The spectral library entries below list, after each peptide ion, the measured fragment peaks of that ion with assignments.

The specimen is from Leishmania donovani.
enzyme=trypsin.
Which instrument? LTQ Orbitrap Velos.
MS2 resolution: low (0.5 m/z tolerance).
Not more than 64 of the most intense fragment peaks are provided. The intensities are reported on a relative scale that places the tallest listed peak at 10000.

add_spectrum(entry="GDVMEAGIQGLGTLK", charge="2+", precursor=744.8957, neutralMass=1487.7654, mass=[886.6,716.3,957.5,588.4,773.5,1086.5,361.2,1128.5,901.4,1342.7,1005.4,699.5,883.2,984.4,623.3,603.2,418.3,520.2,503.3,601.3,638.2,811.4,755.3,631.3,903.4,627.4,939.4,385.1,497.2,327.1,660.4,680.4,870.3,419.3,931.5,645.2,869.6,642.3,1070.4,1071.6,802.4,383.2,1057.6,981.5,822.7,454.1,531.4,519.2,709.3,913.4,914.6,682.6,401.3,829.9,676.3,439.3,791.4,842.4,574.2,442.2,876.5,309.0,1361.4,846.4], relInt=[10000,9663,6343,5986,5640,2788,2598,1869,1865,1794,1792,1776,1727,1528,1459,1393,1338,1332,1315,1240,1199,1197,1188,1176,1157,1136,1135,1124,1113,1094,1082,1081,1076,1060,1013,978,974,967,961,949,941,933,903,890,878,863,847,846,843,837,833,831,827,825,816,804,803,801,801,797,793,769,767,767], ion=["y9","y7 or y14(2+)","y10","y6","b8","y11","y3","b12","b9","b14","","","","","","b6","y4","","","","","","b8-H2O","","","","","b4-H2O","","","","","","","","","","b7-H2O","","","","","","","","","y5","","","","","","y4-NH3","","","","","","","","","","",""])
Confidence: 99%

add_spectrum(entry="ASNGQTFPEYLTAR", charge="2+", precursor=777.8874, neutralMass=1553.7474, mass=[849.4,1097.6,688.3,996.6,671.2,1082.6,936.4,418.3,262.1,1292.7,547.3,347.2,935.5,706.4,623.4,661.5,460.4,1211.6,573.4,1275.6,583.1,471.3,1079.7,524.1,542.3,743.3,654.2,1193.5,618.3,1274.4,436.2,632.2,600.2,529.2,1136.6,645.7,602.4,643.4,831.5,559.3,442.2,441.2,1380.8,670.4,489.2,989.3,752.5,1207.6,585.2,1225.5,1208.4,653.3,1247.7,352.1,413.2,531.2,1256.6,496.1,740.4,1190.7,962.5,358.2,1451.7,1077.5], relInt=[10000,3530,2927,2720,2408,2263,1877,1396,937,898,887,753,746,726,591,523,510,482,469,429,428,411,411,405,380,379,376,373,352,345,337,326,320,312,310,307,296,295,284,282,281,270,269,260,255,255,251,247,242,239,236,232,231,230,230,224,219,218,217,212,211,208,206,206], ion=["y7","y9","b7-H2O","y8","","","","","","b12-NH3","","y3","","b7","y5","","y4","","","","","","y9-H2O","","b6-NH3","","","","","","","","","","","","","","y7-H2O","b6","","b5-NH3","b13","","","","y6","y10-H2O","","","","","","","","","","","","b11-H2O","","","","b10-H2O"])
Confidence: 99%

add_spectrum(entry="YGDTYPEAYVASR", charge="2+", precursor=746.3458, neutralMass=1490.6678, mass=[892.4,600.1,517.3,848.5,1055.6,582.2,528.3,595.4,554.3,336.1,1047.6,419.2,527.3,391.2,976.5,498.4,523.3,1103.7,516.1,540.3,617.5,787.5,1045.5,1230.8,385.2,444.3,932.5,432.3,395.3,717.5,572.3,875.5,394.2,469.3,857.5,333.2,1090.6,588.4,602.3,682.3,958.6,539.3,583.0,819.4,1403.5,571.2,372.2,666.1,652.7,1220.9,245.1,316.1,299.1,509.3,710.5,1232.7,697.2,969.7,880.3,1002.6,616.4,701.5,299.9,675.4], relInt=[10000,2267,1281,1246,1241,1207,1137,901,707,704,644,618,616,576,542,527,473,464,449,444,423,406,402,393,366,349,343,325,321,321,312,306,291,291,289,282,281,279,272,271,269,263,262,259,258,258,254,252,251,248,244,240,240,235,235,233,229,229,229,227,226,226,222,216], ion=["y8","b5","","","y9","b5-H2O","y9(2+)","y5","","b3","","b4-H2O","","","","","","","","","","","","","","","","y4","","","a5","y8-NH3","","","","y3","","","","","","","","","","","","","","","y2-NH3","","","","","","b6","","","","","","",""])
Confidence: 99%

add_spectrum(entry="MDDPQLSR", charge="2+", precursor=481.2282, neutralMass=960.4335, mass=[600.4,723.4,715.4,362.1,237.1,624.4,830.5,262.2,232.1,728.4,247.1,375.2,732.5,238.2,229.1,337.2,336.2,722.4,449.4,503.4,201.1,491.3,226.1,709.4,371.3,623.3,700.3,310.2,590.4,813.5,430.7,175.1,687.5,741.5,451.4,511.3,510.4,220.1,344.1,147.1,221.1,219.0,569.4,446.3,252.1,251.2,392.2,445.2,223.2,719.5,424.0,174.0,292.2,616.4,587.3,727.4,234.2,164.1,847.5,399.4,453.3,644.4,442.4,183.2], relInt=[10000,6216,5967,4453,4062,3530,3389,2979,2749,2729,2639,2583,2527,2135,2064,1981,1687,1538,1514,1510,1364,1342,1337,1295,1281,1267,1219,1194,1192,1174,1160,1144,1095,1083,1035,1010,879,865,861,847,840,833,824,735,697,683,682,679,663,656,652,649,635,625,619,616,616,595,577,561,554,537,499,498], ion=["y5","","y6","b3","","","y7","y2","","","b2","y3","","","b2-H2O","","","","","y4","","","","","","","b6","","","","","y1","","","","","","","b3-H2O","","","a2","","","y4(2+)","","","","","","","","","","b5","","","","","","","","",""])
Confidence: 99%